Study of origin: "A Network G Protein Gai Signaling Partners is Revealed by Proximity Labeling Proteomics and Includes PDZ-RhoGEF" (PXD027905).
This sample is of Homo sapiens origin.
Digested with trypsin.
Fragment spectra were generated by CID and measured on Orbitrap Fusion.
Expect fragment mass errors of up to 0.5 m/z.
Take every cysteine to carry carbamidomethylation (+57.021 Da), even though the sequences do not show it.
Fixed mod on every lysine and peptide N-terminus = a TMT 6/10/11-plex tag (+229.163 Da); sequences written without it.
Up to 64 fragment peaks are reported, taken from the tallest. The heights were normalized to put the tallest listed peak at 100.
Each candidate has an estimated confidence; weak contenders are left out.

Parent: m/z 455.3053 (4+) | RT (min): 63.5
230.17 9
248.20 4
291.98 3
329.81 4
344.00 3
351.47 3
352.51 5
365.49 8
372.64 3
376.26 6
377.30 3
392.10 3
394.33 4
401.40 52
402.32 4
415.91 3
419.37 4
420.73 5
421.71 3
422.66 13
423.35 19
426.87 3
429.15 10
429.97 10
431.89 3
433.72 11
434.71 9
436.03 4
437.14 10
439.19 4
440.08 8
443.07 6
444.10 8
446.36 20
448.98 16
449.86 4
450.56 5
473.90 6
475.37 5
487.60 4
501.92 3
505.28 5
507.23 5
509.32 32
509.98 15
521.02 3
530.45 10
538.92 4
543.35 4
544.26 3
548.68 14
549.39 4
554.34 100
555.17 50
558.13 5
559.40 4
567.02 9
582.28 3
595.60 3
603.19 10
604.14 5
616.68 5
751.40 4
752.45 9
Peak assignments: [(376.26, "y1"), (475.37, "y2"), (509.32, "y6(2+)"), (567.02, "y7(2+)"), (401.40, "b3(2+)"), (448.98, "b7(3+)"), (559.40, "a1"), (437.14, "b4(2+) or y4-17(2+)")]
Ranking:
1) KVDAGGKVK (fairly confident, 95%)
Molecular formula: C71[13C]16H152N16[15N]4O20 | Calculated monoisotopic mass: 1817.1910 Da | Mass error: +0.6 ppm | Intensity explained: 22% | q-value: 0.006 | From protein: Large ribosomal subunit protein eL6 (RPL6, Q02878) | Organism: Homo sapiens | Residues whose order the peaks leave open: K1-V2, A4-K7